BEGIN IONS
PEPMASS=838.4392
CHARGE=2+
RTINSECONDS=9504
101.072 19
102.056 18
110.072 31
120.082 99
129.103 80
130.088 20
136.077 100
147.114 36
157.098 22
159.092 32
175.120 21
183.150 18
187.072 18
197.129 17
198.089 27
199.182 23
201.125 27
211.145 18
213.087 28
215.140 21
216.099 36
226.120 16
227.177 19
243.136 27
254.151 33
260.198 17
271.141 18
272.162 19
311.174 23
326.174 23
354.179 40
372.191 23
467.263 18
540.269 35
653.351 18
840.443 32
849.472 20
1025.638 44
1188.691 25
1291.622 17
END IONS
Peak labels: imm. Q = 101.072; imm. E = 102.056; imm. F = 120.082; y1-H2O = 129.103; y1-NH3 = 130.088; imm. Y = 136.077; y1 = 147.114; b3-H2O = 254.151; b3 = 272.162; y10 = 1291.622
Proposed peptide: ASLIAYYTIEFQEK (60%) / something unlisted (40%)

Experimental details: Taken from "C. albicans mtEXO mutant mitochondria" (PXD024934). Source organism: Candida albicans. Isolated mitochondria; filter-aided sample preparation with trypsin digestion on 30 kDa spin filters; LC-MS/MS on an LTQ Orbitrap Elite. Conditions of this sample: material: isolated mitochondria; extract: FASP trypsin digest. The sample was digested using trypsin. Fragmentation was carried out by HCD, with LTQ Orbitrap Elite as the instrument.